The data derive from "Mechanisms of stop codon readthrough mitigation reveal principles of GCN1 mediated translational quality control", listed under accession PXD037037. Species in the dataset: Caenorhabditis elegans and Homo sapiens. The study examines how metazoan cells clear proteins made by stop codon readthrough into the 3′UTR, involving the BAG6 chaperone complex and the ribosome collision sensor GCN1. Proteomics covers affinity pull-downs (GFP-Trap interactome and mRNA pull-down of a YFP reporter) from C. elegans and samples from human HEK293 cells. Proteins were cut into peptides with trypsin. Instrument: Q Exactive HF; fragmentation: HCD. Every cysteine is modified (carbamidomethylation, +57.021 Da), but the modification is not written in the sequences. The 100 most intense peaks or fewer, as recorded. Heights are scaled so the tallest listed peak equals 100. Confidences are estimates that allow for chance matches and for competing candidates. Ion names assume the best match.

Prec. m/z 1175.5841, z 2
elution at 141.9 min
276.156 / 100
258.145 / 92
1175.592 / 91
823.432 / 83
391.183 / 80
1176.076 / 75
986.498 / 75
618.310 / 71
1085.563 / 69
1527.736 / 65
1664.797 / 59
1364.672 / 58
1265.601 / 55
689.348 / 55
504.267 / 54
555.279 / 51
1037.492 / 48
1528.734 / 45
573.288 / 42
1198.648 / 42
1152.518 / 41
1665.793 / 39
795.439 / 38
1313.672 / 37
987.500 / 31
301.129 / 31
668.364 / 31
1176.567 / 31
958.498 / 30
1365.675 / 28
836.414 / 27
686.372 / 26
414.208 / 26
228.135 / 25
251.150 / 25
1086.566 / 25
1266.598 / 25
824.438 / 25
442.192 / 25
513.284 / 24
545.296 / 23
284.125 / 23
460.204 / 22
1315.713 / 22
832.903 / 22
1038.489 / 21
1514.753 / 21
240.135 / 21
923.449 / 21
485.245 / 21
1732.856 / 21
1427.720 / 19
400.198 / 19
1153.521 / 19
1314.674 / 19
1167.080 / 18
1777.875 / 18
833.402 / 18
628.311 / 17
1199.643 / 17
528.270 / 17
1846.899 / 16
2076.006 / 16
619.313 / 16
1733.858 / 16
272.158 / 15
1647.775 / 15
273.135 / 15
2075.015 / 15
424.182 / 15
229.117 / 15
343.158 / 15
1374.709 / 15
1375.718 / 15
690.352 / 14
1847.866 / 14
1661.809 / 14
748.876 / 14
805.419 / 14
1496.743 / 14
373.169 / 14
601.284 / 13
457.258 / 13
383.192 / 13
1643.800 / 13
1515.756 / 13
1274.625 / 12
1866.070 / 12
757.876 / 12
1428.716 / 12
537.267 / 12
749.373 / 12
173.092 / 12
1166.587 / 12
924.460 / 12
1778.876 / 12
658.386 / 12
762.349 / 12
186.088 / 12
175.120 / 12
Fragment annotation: y2 +EK at 276.156; y3 +D at 391.183; y4 +L at 504.267; y5 +N at 618.310; y6 +A at 689.348; y7 +F at 836.414; y8 +S at 923.449; y9 +N at 1037.492; y10 +D at 1152.518; y11 +I at 1265.601; y12 +V at 1364.672; y13 +Y at 1527.736; y14 +H at 1664.797; y14 2+ at 832.903; y15 +L at 1777.875; b2 +AT at 173.092; b5 +ETG at 460.204; b6 +L at 573.288; b7 +L at 686.372; b8 +H at 823.432; b9 +Y at 986.498; b10 +V at 1085.563; b11 +I at 1198.648; b12 +D at 1313.672; b13 +N at 1427.720; b14 +S at 1514.753; b14 2+ at 757.876; b15 +F at 1661.809; b16 +A at 1732.856; b17 +N at 1846.899; b19 +LD at 2075.015; y2-H2O at 258.145; y3-H2O at 373.169; y5-NH3 at 601.284; y14-NH3 at 1647.775; b3-H2O at 284.125; b5-H2O at 442.192; b6-H2O at 555.279; b7-H2O at 668.364; b8-H2O at 805.419; b14-H2O at 1496.743; b14-H2O 2+ at 748.876; b15-H2O at 1643.800; a6 at 545.296; a8 at 795.439; a9 at 958.498; precursor-H2O 2+ at 1166.587; internal AN at 186.088; internal NL at 228.135; internal ID at 229.117; internal LH at 251.150; internal TGL at 272.158; internal HY-CO at 273.135; internal HY at 301.129; internal HYV at 400.198; internal LHYV at 513.284; y5 iso1 at 619.313; y6 iso1 at 690.352; b14-H2O 2+ iso1 at 749.373; b8 iso1 at 824.438; y14 2+ iso1 at 833.402; y8 iso1 at 924.460; b9 iso1 at 987.500; y9 iso1 at 1038.489; b10 iso1 at 1086.566; y10 iso1 at 1153.521; precursor-H2O 2+ iso1 at 1167.080; b11 iso1 at 1199.643; y11 iso1 at 1266.598; b12 iso1 at 1314.674; y12 iso1 at 1365.675; b13 iso1 at 1428.716; b14 iso1 at 1515.756; y13 iso1 at 1528.734; y14 iso1 at 1665.793; b16 iso1 at 1733.858; y15 iso1 at 1778.876; b19 iso1 at 2076.006
Interpretation: ATETGLLHYVIDNSFANLDEK [0.99]
Molecular formula: C104H160N26O36; Precursor mass error: +2.0 ppm; Bonds covered: 16 of 20; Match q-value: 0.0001; Protein: alpha-glucosidase (atgp-1, Q9XVU3); Taxon: Caenorhabditis elegans; Measured neutral mass: 2349.154 Da